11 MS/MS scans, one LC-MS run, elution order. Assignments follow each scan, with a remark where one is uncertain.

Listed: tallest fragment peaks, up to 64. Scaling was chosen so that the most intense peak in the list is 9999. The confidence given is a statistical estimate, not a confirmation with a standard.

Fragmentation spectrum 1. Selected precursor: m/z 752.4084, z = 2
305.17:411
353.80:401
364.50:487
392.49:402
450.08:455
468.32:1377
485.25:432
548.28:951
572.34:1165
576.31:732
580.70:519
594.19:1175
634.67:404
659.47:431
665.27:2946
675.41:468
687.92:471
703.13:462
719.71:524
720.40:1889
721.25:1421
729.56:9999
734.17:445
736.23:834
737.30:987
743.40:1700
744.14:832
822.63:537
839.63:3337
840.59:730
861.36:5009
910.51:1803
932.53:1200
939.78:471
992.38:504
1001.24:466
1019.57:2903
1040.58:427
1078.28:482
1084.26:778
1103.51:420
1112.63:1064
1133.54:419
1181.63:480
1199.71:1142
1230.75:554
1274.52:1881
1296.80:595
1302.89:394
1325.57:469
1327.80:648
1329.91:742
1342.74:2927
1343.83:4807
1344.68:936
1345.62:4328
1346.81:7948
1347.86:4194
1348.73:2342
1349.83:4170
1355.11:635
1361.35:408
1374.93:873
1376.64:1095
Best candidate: [TMTpro]-SS[Formyl]SAPVASPNVR, 40%; alternatively [TMTpro]-SSS[Formyl]APVASPNVR, 40%; alternatively another sequence or form, 20%
The doubt is over which residue is modified.
Measured neutral mass: 1502.802 Da
Ions assigned, assuming the first:
485.25 → y4+
572.34 → y5+ +S
839.63 → y8+ +PVA
910.51 → y9+ +A
1112.63 → y11+ +S[Formyl]S
594.19 → b3+ +[TMTpro]-SS[Formyl]S
665.27 → b4+ +A
861.36 → b6+ +PV
932.53 → b7+ +A
1019.57 → b8+ +S
1230.75 → b10+ +PN
468.32 → y4-NH3+
576.31 → b3-H2O+
743.40 → precursor-H2O++
840.59 → y8+ M+1

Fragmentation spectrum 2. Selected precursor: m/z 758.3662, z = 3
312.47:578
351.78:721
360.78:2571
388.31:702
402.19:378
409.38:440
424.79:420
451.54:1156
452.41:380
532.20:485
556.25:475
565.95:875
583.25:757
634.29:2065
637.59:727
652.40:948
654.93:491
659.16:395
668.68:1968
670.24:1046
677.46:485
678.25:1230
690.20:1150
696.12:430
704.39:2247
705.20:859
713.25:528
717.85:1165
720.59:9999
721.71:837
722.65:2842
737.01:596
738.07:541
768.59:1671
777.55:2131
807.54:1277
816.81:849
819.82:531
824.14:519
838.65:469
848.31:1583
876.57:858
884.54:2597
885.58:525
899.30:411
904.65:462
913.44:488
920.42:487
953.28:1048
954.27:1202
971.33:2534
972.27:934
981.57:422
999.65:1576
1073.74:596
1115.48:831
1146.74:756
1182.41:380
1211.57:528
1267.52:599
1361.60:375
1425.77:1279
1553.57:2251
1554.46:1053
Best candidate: [TMTpro]-EDGDYS[Formyl]PNGSAQPGDK[TMTpro], 75%; alternatively [TMTpro]-EDGDYSPNGS[Formyl]AQPGDK[TMTpro], 5%; alternatively another sequence or form, 20%
The doubt is over which residue is modified.
Protein: 2-oxoadipate dehydrogenase complex component E1 (Dhtkd1, A2ATU0)
Protein positions: 310-325
Measured neutral mass: 2272.077 Da
Ions assigned, assuming the first:
451.54 → y1+ +K[TMTpro]
312.47 → y3++ +GD
720.59 → y4+ +P
360.78 → y4++
424.79 → y5++ +Q
920.42 → y15++
884.54 → b5+
999.65 → b6+ +S[Formyl]
1267.52 → b9+ +PNG
634.29 → b9++
678.25 → b10++ +S
1425.77 → b11+ +A
1553.57 → b12+ +Q
981.57 → b6-H2O+
704.39 → b11-H2O++ or b4-NH3+
452.41 → y1+ M+1
721.71 → y4+ M+1
885.58 → b5+ M+1
1554.46 → b12+ M+1

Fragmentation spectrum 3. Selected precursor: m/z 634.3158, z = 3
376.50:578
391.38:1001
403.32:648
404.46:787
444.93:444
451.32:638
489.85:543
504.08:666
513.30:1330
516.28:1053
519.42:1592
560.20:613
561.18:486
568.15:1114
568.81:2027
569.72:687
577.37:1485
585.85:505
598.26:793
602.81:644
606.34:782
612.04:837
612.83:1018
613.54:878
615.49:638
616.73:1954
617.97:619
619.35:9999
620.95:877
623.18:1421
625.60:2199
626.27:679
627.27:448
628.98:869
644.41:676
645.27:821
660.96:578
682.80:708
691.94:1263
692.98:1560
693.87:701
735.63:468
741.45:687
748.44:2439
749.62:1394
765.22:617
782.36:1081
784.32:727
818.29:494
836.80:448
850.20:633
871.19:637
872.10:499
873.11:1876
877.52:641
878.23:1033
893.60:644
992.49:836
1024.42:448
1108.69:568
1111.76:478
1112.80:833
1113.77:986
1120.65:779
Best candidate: [TMTpro]-VDNDENEHQLS[Formyl]LR, 85%; alternatively another sequence or form, 15%
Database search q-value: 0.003
Protein: Nucleophosmin (Npm1, Q61937)
Protein positions: 33-45
Measured neutral mass: 1899.926 Da
Residues whose order the peaks leave open: N3-D4, N6-E7, S11-R13
Ions assigned:
403.32 → y3+ +S[Formyl]LR
516.28 → y4+ +L
644.41 → y5+ +Q
391.38 → y6++ +H
1024.42 → y8+ +NE
577.37 → y9++ +E
691.94 → y11++ +ND
404.46 → b1+ +[TMTpro]-V
519.42 → b2+ +D
748.44 → b4+ +ND
877.52 → b5+ +E
1120.65 → b7+ +NE
615.49 → b3-H2O+

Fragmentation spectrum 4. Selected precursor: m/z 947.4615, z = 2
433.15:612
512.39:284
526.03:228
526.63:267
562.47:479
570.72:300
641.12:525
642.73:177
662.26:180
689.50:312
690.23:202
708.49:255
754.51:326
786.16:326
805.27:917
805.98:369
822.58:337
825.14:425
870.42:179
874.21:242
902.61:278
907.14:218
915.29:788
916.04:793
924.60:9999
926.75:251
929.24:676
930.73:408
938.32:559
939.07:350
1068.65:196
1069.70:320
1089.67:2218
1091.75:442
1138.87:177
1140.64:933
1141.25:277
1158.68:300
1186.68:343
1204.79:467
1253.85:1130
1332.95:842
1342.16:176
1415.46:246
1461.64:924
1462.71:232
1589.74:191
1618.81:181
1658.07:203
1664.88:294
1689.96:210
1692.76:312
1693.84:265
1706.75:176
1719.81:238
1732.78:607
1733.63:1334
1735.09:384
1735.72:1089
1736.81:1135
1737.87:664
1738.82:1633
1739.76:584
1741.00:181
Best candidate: [TMTpro]-QEQDTYALS[Formyl]SYTR, 70%; alternatively [TMTpro]-QEQDTYALSS[Formyl]YTR, 15%; alternatively another sequence or form, 15%
The doubt is over which residue is modified.
Protein: Acetyl-CoA acetyltransferase, mitochondrial (Acat1, Q8QZT1)
Protein positions: 206-218
Measured neutral mass: 1892.908 Da
Ions assigned, assuming the first:
754.51 → y6+
1089.67 → y9+ +TYA
1204.79 → y10+ +D
1332.95 → y11+ +Q
1461.64 → y12+ +E
562.47 → b2+ +[TMTpro]-QE
805.27 → b4+ +QD
1069.70 → b6+ +TY
1140.64 → b7+ +A
1253.85 → b8+ +L
1618.81 → b11+ +S[Formyl]SY
1719.81 → b12+ +T
1186.68 → y10-H2O+
1462.71 → y12+ M+1

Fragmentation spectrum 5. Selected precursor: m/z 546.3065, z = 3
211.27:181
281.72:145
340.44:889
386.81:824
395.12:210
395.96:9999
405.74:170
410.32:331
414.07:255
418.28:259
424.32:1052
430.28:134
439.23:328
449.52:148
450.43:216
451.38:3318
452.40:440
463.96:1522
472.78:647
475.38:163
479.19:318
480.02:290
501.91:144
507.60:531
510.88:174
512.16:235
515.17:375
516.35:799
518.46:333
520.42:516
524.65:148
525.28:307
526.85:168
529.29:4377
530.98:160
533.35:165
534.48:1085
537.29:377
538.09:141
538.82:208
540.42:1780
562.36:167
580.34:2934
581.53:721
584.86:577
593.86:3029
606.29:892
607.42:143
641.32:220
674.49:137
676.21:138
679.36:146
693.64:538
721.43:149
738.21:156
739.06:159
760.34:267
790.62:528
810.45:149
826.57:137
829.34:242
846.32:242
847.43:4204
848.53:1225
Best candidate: [TMTpro]-DAS[Formyl]PGSPLEK[TMTpro], 85%; alternatively another sequence or form, 15%
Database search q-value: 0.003
Protein: Hydroxymethylglutaryl-CoA synthase, mitochondrial (Hmgcs2, P54869)
Protein positions: 428-437
Measured neutral mass: 1635.898 Da
Residues whose order the peaks leave open: D1-S3, P4-G5
Ions assigned:
451.38 → y1+ +K[TMTpro]
580.34 → y2+ +E
693.64 → y3+ +L
790.62 → y4+ +P
395.96 → y4++
439.23 → y5++ +S
516.35 → y7++ +PG
606.29 → b3+ +[TMTpro]-DAS[Formyl]
760.34 → b5+ +PG
847.43 → b6+ +S
424.32 → b6++
472.78 → b7++ +P
529.29 → b8++ +L
593.86 → b9++ +E
463.96 → b7-H2O++
540.42 → precursor-H2O+++
452.40 → y1+ M+1
581.53 → y2+ M+1
607.42 → b3+ M+1
848.53 → b6+ M+1

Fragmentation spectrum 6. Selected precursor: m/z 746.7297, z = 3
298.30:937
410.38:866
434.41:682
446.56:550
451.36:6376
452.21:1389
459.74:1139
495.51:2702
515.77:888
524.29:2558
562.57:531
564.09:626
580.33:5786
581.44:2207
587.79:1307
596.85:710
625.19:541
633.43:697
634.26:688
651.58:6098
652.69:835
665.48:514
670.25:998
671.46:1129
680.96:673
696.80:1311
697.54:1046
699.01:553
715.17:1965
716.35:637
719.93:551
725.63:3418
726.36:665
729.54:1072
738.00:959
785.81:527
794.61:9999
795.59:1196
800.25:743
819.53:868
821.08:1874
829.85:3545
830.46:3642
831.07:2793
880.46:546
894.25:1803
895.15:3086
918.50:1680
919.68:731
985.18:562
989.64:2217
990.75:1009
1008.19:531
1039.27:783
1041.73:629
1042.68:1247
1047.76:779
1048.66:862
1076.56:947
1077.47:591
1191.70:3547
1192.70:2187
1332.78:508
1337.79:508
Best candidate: [TMTpro]-EAGEQVASS[Formyl]PAEVAEK[TMTpro], 80%; alternatively [TMTpro]-EAGEQVAS[Formyl]SPAEVAEK[TMTpro], 5%
The doubt is over which residue is modified.
Protein: 3-hydroxyisobutyrate dehydrogenase, mitochondrial (Hibadh, Q99L13)
Protein positions: 79-94
Measured neutral mass: 2237.167 Da
Ions assigned, assuming the first:
451.36 → y1+ +K[TMTpro]
580.33 → y2+ +E
651.58 → y3+ +A
1047.76 → y7+
524.29 → y7++
819.53 → b5+
410.38 → b5++
918.50 → b6+ +V
989.64 → b7+ +A
495.51 → b7++
1076.56 → b8+ +S
1191.70 → b9+ +S[Formyl]
794.61 → b13++
829.85 → b14++ +A
633.43 → y3-H2O+
671.46 → b11-H2O++
821.08 → b14-H2O++
894.25 → y15-H2O++ or b15++
452.21 → y1+ M+1
581.44 → y2+ M+1
652.69 → y3+ M+1
919.68 → b6+ M+1
990.75 → b7+ M+1
1077.47 → b8+ M+1
1192.70 → b9+ M+1

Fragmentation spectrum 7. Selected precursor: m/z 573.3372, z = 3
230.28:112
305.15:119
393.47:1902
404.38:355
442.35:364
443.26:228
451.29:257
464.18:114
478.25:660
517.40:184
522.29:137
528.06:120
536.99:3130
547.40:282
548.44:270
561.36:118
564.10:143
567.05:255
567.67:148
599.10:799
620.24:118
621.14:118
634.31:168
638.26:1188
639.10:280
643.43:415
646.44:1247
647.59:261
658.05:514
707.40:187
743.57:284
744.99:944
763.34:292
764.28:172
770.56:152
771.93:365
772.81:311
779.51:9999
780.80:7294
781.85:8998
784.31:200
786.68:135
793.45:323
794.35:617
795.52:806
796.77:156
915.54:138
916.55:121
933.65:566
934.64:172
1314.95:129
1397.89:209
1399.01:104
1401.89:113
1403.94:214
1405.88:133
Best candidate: [TMTpro]-VIEASEIQAK[TMTpro] plus a sodium ion in place of a proton (+21.982 Da), site not determined, 40%; alternatively another sequence or form, 60%
Measured neutral mass: 1716.990 Da
Ions assigned:
451.29 → y1+ +K[TMTpro]
763.34 → y4+ +IQA
536.99 → y7++ +ASE[Cation:Na]
658.05 → y9++ +IE
404.38 → b1+ +[TMTpro]-V
646.44 → b3+ +IE
478.25 → b6++ +ASE[Cation:Na]
599.10 → b8++ +IQ
393.47 → b5-H2O++
647.59 → b3+ M+1
764.28 → y4+ M+1

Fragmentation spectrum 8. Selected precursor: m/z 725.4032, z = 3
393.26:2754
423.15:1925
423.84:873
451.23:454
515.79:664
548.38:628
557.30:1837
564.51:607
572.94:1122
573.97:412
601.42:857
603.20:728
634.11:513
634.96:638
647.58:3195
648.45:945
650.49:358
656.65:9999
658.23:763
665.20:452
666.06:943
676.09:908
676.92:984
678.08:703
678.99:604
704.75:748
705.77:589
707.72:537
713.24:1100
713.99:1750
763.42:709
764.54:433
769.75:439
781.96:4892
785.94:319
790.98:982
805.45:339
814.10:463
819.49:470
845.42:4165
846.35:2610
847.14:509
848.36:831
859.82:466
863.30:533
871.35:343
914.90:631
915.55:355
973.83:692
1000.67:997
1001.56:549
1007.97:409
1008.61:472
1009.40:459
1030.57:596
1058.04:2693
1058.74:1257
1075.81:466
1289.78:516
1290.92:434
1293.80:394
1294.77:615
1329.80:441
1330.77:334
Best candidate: [TMTpro]-IIAEGANGPTTPEAD[Dehydrated]K[TMTpro], 35%; alternatively another sequence or form, 65%
Measured neutral mass: 2173.188 Da
Ions assigned:
451.23 → y1+ +K[TMTpro]
548.38 → y2+ +D[Dehydrated]
845.42 → y5+ +PEA
423.15 → y5++
572.94 → y8++ +PTT
1329.80 → b11+
656.65 → b11-H2O++
601.42 → y9++ or y3-H2O+
846.35 → y5+ M+1
1330.77 → b11+ M+1

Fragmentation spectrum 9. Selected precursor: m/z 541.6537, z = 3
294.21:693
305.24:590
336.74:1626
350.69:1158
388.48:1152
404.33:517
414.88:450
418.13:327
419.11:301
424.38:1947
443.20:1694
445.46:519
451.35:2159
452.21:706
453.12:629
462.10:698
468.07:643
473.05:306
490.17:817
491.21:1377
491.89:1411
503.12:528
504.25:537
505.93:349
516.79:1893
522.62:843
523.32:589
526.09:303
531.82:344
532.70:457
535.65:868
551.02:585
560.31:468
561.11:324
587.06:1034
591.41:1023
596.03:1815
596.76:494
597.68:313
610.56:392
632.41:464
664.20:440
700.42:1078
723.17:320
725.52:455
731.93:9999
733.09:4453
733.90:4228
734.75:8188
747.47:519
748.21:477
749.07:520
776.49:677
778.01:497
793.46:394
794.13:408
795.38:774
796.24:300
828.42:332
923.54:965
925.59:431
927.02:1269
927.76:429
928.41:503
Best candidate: [TMTpro]-ANPIQGFS[Dehydrated]AK[TMTpro], 40%; alternatively another sequence or form, 60%
Measured neutral mass: 1621.939 Da
Ions assigned:
451.35 → y1+ +K[TMTpro]
591.41 → y3+ +S[Dehydrated]A
795.38 → y5+ +GF
923.54 → y6+ +Q
490.17 → b2+ +[TMTpro]-AN
700.42 → b4+ +PI
828.42 → b5+ +Q
443.20 → b6++ +G
516.79 → b7++ +F
587.06 → b9++ +S[Dehydrated]A
535.65 → precursor-H2O+++
452.21 → y1+ M+1
796.24 → y5+ M+1

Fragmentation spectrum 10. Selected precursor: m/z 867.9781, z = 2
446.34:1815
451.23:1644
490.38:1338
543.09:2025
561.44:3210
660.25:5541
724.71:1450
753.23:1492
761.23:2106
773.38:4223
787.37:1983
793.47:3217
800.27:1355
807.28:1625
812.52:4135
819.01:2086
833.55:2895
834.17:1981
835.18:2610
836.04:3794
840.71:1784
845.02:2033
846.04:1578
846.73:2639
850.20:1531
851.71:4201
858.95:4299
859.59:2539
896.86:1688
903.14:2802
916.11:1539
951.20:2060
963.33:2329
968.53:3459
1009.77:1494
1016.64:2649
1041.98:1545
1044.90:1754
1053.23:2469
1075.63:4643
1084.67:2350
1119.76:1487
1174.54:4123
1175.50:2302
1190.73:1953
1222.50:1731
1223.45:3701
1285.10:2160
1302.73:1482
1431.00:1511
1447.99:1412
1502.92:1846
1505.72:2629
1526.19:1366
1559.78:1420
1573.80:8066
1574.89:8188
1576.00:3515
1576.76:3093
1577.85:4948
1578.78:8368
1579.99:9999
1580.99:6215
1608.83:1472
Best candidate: [TMTpro]-GAQVIENCAVTGIR, 99%
Protein: Sarcosine dehydrogenase, mitochondrial (Sardh, Q99LB7)
Protein positions: 229-242
Measured neutral mass: 1733.942 Da
Residues whose order the peaks leave open: G1-A2, T11-G12, I13-R14
Ions assigned:
446.34 → y4+
833.55 → y8+
1075.63 → y10+ +IE
1174.54 → y11+ +V
1302.73 → y12+ +Q
561.44 → b3+ +[TMTpro]-GAQ
660.25 → b4+ +V
773.38 → b5+ +I
1016.64 → b7+ +EN
1119.76 → b8+ +C
1190.73 → b9+ +A
1447.99 → b12+ +VTG
858.95 → precursor-H2O++
1175.50 → y11+ M+1

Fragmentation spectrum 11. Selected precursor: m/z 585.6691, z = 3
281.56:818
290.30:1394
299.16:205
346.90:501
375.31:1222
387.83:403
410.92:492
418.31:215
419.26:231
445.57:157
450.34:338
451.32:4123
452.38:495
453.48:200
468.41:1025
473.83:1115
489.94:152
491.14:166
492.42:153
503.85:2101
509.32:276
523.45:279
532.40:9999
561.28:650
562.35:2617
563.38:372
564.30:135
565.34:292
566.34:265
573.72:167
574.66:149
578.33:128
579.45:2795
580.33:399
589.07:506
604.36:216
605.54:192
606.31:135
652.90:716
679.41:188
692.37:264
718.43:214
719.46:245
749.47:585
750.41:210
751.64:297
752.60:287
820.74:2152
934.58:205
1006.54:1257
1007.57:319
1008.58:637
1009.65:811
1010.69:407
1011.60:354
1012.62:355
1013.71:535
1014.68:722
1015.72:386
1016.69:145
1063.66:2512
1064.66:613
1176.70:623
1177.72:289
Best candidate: [TMTpro]-S[Formyl]ADTLWGIQK[TMTpro], 60%; alternatively [TMTpro]-SADT[Formyl]LWGIQK[TMTpro], 25%; alternatively another sequence or form, 15%
The doubt is over which residue is modified.
Protein: L-lactate dehydrogenase A chain (Ldha, P06151)
Protein positions: 319-328
Measured neutral mass: 1753.985 Da
Ions assigned, assuming the first:
451.32 → y1+ +K[TMTpro]
579.45 → y2+ +Q
290.30 → y2++
346.90 → y3++ +I
749.47 → y4+ +G
375.31 → y4++
468.41 → y5++ +W
820.74 → b5+
410.92 → b5++
1006.54 → b6+ +W
503.85 → b6++
1063.66 → b7+ +G
532.40 → b7++
1176.70 → b8+ +I
589.07 → b8++
652.90 → b9++ +Q
562.35 → y2-NH3+
452.38 → y1+ M+1
563.38 → y2-NH3+ M+1
580.33 → y2+ M+1
750.41 → y4+ M+1
1007.57 → b6+ M+1
1064.66 → b7+ M+1
1177.72 → b8+ M+1

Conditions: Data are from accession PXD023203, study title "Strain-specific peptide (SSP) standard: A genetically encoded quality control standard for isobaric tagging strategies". Source organism: Mus musculus. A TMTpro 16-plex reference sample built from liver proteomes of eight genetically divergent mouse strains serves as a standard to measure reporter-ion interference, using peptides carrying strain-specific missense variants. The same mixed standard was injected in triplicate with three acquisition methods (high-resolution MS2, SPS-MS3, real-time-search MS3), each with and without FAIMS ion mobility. The sample: material: liver; mixed channels: liver from 8 mouse strains (129S1/SvImJ, A/J, C57BL/6J, CAST/EiJ, NOD/ShiLtJ, NZO/HlLtJ, PWK/PhJ, WSB/EiJ). Digestion: trypsin. Fragmentation by CID; spectra measured on Orbitrap Eclipse. MS2 resolution: low (0.5 m/z tolerance).